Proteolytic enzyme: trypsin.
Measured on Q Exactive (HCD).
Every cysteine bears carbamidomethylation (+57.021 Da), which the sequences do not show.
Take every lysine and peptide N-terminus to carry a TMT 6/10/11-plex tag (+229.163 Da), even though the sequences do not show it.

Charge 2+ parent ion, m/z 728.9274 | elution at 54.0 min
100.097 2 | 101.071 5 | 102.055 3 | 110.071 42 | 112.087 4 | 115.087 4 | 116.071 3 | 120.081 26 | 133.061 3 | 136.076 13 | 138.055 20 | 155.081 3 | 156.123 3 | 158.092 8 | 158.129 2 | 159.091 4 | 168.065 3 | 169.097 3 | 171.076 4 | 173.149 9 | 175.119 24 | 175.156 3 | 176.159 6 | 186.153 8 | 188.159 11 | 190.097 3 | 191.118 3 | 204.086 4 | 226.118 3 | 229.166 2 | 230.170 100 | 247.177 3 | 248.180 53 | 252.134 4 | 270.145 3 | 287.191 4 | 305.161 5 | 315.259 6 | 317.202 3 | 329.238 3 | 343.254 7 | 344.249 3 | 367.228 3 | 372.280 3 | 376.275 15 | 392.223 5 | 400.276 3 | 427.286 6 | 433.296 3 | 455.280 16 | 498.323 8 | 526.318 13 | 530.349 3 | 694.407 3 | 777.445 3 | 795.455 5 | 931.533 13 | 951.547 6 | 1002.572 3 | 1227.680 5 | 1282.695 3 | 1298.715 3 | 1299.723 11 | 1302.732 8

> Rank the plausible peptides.
PQAPATVGLAFR
Match probability: 0.99

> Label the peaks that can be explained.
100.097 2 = ? | 101.071 5 = immonium Q | 102.055 3 = ? | 110.071 42 = ? | 112.087 4 = immonium R-NH3 | 115.087 4 = ? | 116.071 3 = ? | 120.081 26 = immonium F | 133.061 3 = ? | 136.076 13 = ? | 138.055 20 = ? | 155.081 3 = ? | 156.123 3 = ? | 158.092 8 = y1-NH3+ | 158.129 2 = ? | 159.091 4 = ? | 168.065 3 = ? | 169.097 3 = ? | 171.076 4 = ? | 173.149 9 = ? | 175.119 24 = y1+ | 175.156 3 = ? | 176.159 6 = ? | 186.153 8 = ? | 188.159 11 = ? | 190.097 3 = ? | 191.118 3 = ? | 204.086 4 = ? | 226.118 3 = ? | 229.166 2 = ? | 230.170 100 = whole tag | 247.177 3 = ? | 248.180 53 = ? | 252.134 4 = PAT-H2O internal | 270.145 3 = PAT internal | 287.191 4 = ? | 305.161 5 = y2-NH3+ | 315.259 6 = ? | 317.202 3 = ? | 329.238 3 = ? | 343.254 7 = ? | 344.249 3 = ? | 367.228 3 = ? | 372.280 3 = ? | 376.275 15 = ? | 392.223 5 = ? | 400.276 3 = ? | 427.286 6 = a2+ | 433.296 3 = ? | 455.280 16 = b2+ | 498.323 8 = a3+ | 526.318 13 = b3+ | 530.349 3 = ? | 694.407 3 = b5+ | 777.445 3 = b6-H2O+ | 795.455 5 = b6+ | 931.533 13 = y9+ | 951.547 6 = b8+ | 1002.572 3 = y10+ | 1227.680 5 = ? | 1282.695 3 = ? | 1298.715 3 = ? | 1299.723 11 = ? | 1302.732 8 = ?

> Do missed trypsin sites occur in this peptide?
None.

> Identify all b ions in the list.
b2, b3, b5, b6 and b8.

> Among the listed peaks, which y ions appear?
y1, y9 and y10.